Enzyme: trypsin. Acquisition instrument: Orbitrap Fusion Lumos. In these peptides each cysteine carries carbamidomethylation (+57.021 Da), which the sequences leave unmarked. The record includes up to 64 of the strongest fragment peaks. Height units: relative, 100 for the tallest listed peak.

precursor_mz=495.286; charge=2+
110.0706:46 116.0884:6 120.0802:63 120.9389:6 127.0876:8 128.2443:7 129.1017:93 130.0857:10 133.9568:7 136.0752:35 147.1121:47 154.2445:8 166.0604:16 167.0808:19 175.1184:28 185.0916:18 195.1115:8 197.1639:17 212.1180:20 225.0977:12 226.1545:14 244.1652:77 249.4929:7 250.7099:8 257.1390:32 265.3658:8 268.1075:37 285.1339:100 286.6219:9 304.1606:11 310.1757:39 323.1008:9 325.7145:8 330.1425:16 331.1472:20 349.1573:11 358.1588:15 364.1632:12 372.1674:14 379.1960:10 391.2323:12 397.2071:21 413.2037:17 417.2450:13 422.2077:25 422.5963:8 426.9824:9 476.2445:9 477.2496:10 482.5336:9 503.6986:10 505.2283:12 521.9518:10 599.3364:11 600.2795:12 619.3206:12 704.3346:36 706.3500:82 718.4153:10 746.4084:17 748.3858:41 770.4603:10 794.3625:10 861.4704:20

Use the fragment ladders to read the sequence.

Converting the precursor at m/z 495.286 (2+) to neutral mass gives 988.557 Da.

The y ions, taken from the C-terminus, build up from water plus a proton (19.018):
y1 147.1121: +128.0943 = K
y2 244.1652: +97.0531 = P
y3 391.2323: +147.0671 = F
y 748.3858: +357.1535 = a gap that this step does not resolve
y 861.4704: +113.0846 = L/I
MH+ minus the last y ion: 128.09 = K

The b series is read from the N-terminus and starts from a proton (1.007):
b 599.3364: +598.3291 = a gap that this step does not resolve
b 746.4084: +147.0720 = F
Last b ion to whole peptide (MH+, less water): 225.15 = maybe K + P; order not shown

From these steps alone: KL[357.1535 Da]FPK. Each L may be isoleucine.

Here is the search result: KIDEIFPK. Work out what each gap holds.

The gap of 357.1535 is DEI, calculated 357.154.
The peptide's calculated mass is 988.559 Da.

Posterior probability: 99%
Annotation: 120.0802: imm. F, 129.1017: y1-H2O, 130.0857: y1-NH3, 147.1121: y1, 226.1545: y2-H2O, 244.1652: y2, 358.1588: internal IDE, 391.2323: y3, 505.2283: internal DEIF, 599.3364: b5, 718.4153: a6, 746.4084: b6, 748.3858: y6, 861.4704: y7